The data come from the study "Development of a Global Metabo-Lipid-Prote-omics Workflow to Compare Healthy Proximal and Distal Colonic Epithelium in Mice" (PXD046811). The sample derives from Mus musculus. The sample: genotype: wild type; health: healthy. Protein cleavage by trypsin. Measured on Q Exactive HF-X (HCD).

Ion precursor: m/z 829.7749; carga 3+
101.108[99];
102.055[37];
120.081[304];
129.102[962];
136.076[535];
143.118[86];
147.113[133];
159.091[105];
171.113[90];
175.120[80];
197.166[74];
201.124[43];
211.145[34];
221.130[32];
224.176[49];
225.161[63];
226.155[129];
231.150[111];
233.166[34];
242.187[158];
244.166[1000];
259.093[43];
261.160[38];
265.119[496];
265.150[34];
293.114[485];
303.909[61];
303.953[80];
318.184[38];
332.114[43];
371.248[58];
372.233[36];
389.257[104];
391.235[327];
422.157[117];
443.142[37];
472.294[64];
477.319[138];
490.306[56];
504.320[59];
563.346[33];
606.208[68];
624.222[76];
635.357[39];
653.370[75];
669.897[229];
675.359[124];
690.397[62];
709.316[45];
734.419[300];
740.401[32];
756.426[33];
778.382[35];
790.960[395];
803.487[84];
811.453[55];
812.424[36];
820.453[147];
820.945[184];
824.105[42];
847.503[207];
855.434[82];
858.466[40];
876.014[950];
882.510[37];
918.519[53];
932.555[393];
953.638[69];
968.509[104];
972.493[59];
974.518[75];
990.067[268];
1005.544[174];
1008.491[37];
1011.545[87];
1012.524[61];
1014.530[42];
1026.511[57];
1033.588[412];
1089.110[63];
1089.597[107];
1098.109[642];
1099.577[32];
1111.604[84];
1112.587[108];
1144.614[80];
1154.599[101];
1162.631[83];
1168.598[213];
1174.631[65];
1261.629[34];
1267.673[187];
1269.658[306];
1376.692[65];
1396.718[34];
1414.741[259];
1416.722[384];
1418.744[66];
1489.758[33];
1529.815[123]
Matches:
- YEESDLGLLEGGVGDSRLPLVLR - 99%
Modified residues: none | Elemental formula: C109H179N29O37 | Calculated monoisotopic mass: 2486.3017 Da | Precursor error: +0.5 ppm | Cleavages seen: 13 of 22 | Organism: Mus musculus
Interpreted peaks: 102.055 imm(E), 136.076 imm(Y), 143.118 internal LG-28, 171.113 internal LG, 175.120 y1, 211.145 internal LP, 259.093 internal EE, 265.119 a2, 293.114 b2, 422.157 b3, 477.319 y8^2+, 563.346 y10^2+, 606.208 b5-18, 624.222 b5, 669.897 y13^2+, 734.419 y14^2+, 790.960 y15^2+, 824.105 precursor-17^3+, 847.503 y16^2+, 876.014 y17^2+, 932.555 y18^2+, 990.067 y19^2+, 1033.588 y20^2+, 1089.110 y21-18^2+, 1089.597 y21-17^2+, 1098.109 y21^2+, 1162.631 y22^2+
Looks chimeric with: KLFTYSDIWLFPK [z=2] - 147.113 y1, 242.187 b2, 244.166 y2, 389.257 b3, 391.235 y3, 490.306 b4, 504.320 y4, 653.370 b5, 690.397 y5, 740.401 b6, 803.487 y6, 968.509 b8, 1005.544 y8, 1154.599 b9, 1267.673 b10, 1269.658 y10, 1414.741 b11, 1416.722 y11, 1529.815 y12